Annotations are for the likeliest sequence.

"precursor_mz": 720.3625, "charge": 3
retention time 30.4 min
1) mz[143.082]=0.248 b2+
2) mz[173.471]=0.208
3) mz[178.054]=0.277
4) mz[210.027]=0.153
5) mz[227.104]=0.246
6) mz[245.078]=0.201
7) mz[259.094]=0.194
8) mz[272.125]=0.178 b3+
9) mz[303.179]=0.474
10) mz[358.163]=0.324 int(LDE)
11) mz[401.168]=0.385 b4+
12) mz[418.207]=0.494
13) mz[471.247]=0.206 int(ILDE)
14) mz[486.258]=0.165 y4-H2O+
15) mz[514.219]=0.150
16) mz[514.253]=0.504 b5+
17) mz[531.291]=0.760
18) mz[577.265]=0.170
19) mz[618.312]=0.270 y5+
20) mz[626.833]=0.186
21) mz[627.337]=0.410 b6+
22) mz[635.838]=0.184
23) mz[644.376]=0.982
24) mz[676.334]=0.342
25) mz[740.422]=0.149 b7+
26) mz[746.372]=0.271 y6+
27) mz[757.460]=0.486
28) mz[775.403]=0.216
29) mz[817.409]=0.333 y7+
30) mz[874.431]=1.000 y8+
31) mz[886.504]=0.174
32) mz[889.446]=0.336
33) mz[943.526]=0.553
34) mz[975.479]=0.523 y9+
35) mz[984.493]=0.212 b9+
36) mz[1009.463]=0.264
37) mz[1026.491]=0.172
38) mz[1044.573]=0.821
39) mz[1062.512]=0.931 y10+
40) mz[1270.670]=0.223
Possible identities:
#1 AAEEIILDEISTGAQNDIEK: 99%
Monoisotopic mass: 2158.0641 Da | Precursor mass error: +0.7 ppm | Matched intensity: 42% | Cleavages seen: 13 of 19 | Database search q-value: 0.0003 | Measured neutral mass: 2158.066 Da | Order not shown by the fragments: D8-E9, N16-K20

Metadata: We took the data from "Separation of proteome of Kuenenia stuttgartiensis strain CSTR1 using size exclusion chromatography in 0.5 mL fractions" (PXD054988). Sampled organism(s): Candidatus Kuenenia stuttgartensis. The sample: run type: fraction series; strain: CSTR1; material: cell extract; extract: size exclusion fraction F3 (0.5 mL); fraction: F3. Proteolytic enzyme: trypsin. The mass spectrometer used was Orbitrap Fusion, with HCD as the fragmentation method.